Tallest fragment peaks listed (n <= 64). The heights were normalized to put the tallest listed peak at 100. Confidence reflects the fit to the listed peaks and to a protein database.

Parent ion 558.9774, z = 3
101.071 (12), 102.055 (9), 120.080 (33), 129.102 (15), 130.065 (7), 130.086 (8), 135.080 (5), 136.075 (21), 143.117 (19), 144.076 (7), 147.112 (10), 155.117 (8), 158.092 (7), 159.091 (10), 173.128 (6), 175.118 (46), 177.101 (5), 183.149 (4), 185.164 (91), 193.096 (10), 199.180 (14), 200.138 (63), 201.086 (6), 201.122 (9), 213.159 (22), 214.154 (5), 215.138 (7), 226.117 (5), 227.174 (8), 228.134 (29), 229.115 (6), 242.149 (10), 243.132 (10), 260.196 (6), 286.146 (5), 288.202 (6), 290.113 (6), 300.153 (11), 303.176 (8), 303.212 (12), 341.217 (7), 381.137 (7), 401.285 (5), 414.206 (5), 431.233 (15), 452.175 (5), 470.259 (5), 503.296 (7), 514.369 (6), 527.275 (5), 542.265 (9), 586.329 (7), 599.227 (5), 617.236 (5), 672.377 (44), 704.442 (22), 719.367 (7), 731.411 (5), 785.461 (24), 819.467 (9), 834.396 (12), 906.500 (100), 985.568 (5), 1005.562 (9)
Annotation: immonium Q = 101.071 | immonium E = 102.055 | immonium Y = 136.075 | y1-NH3+ = 158.092 | y1+ = 175.118 | a2+ = 200.138 | b2+ = 228.134 | y2-NH3+ = 286.146 | int LEG = 300.153 | y2+ = 303.176 | b3+ = 341.217 | y3-NH3+ = 414.206 | y3+ = 431.233 | b4+ = 470.259 | b5+ = 527.275 | y4-NH3+ = 542.265 | y5+ = 672.377 | y6+ = 785.461 | y8+ = 985.568
Possible peptides:
- [Carbamidomethyl]-GLLEGYSILLQQQR 70%
Precursor neutral mass: 1673.910 Da

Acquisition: Protease: trypsin. Peptides were fragmented with HCD and the spectra were recorded on Q Exactive HF.